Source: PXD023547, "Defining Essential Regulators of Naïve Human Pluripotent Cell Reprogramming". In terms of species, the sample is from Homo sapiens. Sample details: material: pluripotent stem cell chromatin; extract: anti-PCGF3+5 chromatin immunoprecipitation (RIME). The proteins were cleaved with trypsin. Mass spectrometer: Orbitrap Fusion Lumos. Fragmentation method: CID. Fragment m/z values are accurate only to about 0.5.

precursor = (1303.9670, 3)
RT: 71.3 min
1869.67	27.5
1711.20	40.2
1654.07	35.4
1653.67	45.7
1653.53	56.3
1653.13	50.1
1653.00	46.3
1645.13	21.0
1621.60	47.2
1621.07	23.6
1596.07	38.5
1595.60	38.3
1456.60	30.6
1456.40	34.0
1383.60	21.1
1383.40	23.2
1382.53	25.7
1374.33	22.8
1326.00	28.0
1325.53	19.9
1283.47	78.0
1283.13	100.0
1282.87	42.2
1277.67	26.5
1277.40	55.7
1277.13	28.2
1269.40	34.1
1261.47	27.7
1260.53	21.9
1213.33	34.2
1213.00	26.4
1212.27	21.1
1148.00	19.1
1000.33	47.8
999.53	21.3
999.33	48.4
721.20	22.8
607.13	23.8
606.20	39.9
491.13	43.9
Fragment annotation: [(491.13, "b2+"), (606.20, "b3+"), (721.20, "b4+"), (999.33, "y8+"), (1148.00, "b14++"), (1213.00, "b15++"), (1260.53, "y10+"), (1269.40, "b16++"), (1326.00, "b17++"), (1382.53, "b18++"), (1456.40, "b19++"), (1595.60, "y23++"), (1653.13, "y24++"), (1653.67, "b9-H2O+")]
Call: (+304.21)-ADN(+0.98)N(+0.98)FNK(+304.21)EQQNAFYEILNM(+15.99)PNLNEEQR, 35%; (+304.21)-ADN(+0.98)NFNK(+304.21)EQQN(+0.98)AFYEILNM(+15.99)PNLNEEQR, 10%; (+304.21)-ADN(+0.98)NFN(+0.98)K(+304.21)EQQNAFYEILNM(+15.99)PNLNEEQR, 5%; (+304.21)-ADN(+0.98)NFNK(+304.21)EQ(+0.98)QNAFYEILNM(+15.99)PNLNEEQR, 5%